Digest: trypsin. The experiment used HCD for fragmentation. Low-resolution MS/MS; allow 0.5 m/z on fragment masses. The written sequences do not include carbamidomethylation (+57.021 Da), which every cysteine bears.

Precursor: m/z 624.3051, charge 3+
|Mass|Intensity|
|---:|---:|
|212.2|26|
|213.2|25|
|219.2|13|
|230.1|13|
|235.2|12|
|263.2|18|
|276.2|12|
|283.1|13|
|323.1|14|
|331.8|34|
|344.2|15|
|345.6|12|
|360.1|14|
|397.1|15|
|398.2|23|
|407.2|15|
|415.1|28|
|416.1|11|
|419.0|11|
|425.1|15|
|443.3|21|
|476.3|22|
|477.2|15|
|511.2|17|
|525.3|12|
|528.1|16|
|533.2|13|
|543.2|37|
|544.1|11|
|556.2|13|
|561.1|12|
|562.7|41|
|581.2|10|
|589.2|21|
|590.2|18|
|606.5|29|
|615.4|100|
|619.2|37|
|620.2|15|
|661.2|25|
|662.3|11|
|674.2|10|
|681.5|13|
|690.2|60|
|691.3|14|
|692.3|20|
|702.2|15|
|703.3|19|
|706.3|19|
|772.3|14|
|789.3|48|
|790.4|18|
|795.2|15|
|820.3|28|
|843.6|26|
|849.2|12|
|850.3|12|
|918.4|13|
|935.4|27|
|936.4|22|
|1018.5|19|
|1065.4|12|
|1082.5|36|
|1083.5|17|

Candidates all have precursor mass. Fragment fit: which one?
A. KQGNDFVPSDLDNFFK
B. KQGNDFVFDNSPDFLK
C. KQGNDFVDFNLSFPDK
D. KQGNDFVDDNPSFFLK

Answer: B
Matched b and y ion counts: 6 for A, 11 for B, 7 for C and 7 for D.

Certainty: 99%
Annotated peaks: 407.2 y3; 619.2 y5; 706.3 y6; 820.3 y7; 935.4 y8; 1082.5 y9; 543.2 b5; 690.2 b6; 345.6 b6²⁺; 789.3 b7; 772.3 b7-NH3; 918.4 b8-H2O or y8-NH3; 544.1 b5 isotope; 620.2 y5 isotope; 691.3 b6 isotope; 790.4 b7 isotope; 1083.5 y9 isotope